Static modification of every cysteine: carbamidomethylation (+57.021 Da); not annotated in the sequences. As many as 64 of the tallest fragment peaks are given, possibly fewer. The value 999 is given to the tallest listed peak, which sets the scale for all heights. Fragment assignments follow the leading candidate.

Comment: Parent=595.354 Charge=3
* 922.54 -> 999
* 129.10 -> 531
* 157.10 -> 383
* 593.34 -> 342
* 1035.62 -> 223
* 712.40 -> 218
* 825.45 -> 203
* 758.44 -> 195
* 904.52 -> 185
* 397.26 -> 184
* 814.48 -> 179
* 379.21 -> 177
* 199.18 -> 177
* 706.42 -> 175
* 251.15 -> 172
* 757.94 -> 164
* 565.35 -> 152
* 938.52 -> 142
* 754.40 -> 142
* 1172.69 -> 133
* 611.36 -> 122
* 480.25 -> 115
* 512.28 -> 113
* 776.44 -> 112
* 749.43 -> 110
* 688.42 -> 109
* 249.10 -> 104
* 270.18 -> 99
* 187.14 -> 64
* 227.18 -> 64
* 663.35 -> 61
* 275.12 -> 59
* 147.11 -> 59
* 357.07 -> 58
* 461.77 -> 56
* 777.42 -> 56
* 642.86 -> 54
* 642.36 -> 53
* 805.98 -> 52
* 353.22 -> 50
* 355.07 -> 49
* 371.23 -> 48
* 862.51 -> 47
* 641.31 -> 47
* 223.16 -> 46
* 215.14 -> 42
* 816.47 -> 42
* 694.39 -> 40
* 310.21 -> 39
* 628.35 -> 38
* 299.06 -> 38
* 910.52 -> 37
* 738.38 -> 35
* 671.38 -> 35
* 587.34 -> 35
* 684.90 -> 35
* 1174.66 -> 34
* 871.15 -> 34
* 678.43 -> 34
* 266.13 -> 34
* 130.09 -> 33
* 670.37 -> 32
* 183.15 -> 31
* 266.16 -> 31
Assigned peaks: 147.11 y(1)+ | 397.26 y(3)+ | 512.28 y(4)+ | 611.36 y(5)+ | 712.40 y(6)+ | 922.54 y(8)+ | 461.77 y(8)++ | 1035.62 y(9)+ | 1172.69 y(10)+ | 757.94 y(13)++ | 814.48 y(14)++ | 157.10 b(1)+ | 270.18 b(2)+ | 371.23 b(3)+ | 749.43 b(6)+ | 862.51 b(7)+ | 587.34 b(10)++ | 694.39 b(12)++ | 130.09 y(1)-NH3+ | 593.34 y(5)-H2O+ | 904.52 y(8)-H2O+ | 642.36 y(11)-NH3++ | 805.98 y(14)-NH3++ | 353.22 b(3)-H2O+ | 129.10 a(1)+ | 187.14 int(LT-CO) | 215.14 int(LT) | 223.16 int(HL-CO) | 251.15 int(HL) | 266.13 int(QH) | 379.21 int(LQH) | 480.25 int(TLQH) | 663.35 int(PLTVDH) | 642.86 y(11)-NH3++ isotope | 758.44 y(13)++ isotope
Matches: {"[Carbamyl]-LLTLQHLPLTVDHLK": "very strong, 99%"}
PTMs: carbamylation on the N-terminus
Chemical formula: C82H138N22O22
Monoisotopic mass: 1783.0356 Da
Source protein: Serine/threonine-protein phosphatase 1 regulatory subunit 10 (PPP1R10, Q96QC0)
Location: 95-109
Species: Homo sapiens
Measured neutral mass: 1783.040 Da
Residues whose order the peaks leave open: L4-Q5, P8-L9, H13-L14

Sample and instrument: Sample: Homo sapiens. Experimental condition: strain: U2OS; treatment: untreated; time: 0 h; extract: His10-SUMO-2 conjugate purification (denaturing). How were the ions fragmented? By HCD.